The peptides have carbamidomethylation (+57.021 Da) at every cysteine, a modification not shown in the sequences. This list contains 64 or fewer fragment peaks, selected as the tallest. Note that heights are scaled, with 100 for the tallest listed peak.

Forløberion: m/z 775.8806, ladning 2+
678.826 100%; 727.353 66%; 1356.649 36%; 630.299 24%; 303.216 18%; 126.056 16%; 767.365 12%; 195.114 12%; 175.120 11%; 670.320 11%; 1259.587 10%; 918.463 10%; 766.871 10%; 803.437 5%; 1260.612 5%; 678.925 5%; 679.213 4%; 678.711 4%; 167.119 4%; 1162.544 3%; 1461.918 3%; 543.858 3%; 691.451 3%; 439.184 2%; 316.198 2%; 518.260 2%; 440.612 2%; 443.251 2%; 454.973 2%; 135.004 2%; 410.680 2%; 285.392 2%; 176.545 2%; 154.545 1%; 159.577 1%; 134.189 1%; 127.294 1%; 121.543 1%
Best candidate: PPPPEDDENKEKR
Confidence: confident, 99%
Close rivals: none found
Mods: none
Molecular formula: C65H103N19O25
Monoisotopic mass: 1549.7372 Da
Precursor error: +6.1 ppm
Bonds covered: 9 of 12
From protein: S-phase kinase-associated protein 1 (SKP1, P63208)
Position in protein: 69-81
Observed mass: 1549.747 Da
Residues the ladder does not order: E8-E11
Annotated peaks: {"y1": 175.12, "y2": 303.22, "y6": 803.44, "y7": 918.46, "y9": 1162.54, "y10": 1259.59, "y10 2+": 630.30, "y11": 1356.65, "y11 2+": 678.83, "y12 2+": 727.35, "b2": 195.11, "b5": 518.26, "y11-NH3 2+": 670.32, "a2": 167.12, "p-H2O 2+": 766.87, "p-NH3 2+": 767.37, "PPED internal": 439.18}

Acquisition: The analysed material came from Homo sapiens. Fragmentation type: HCD.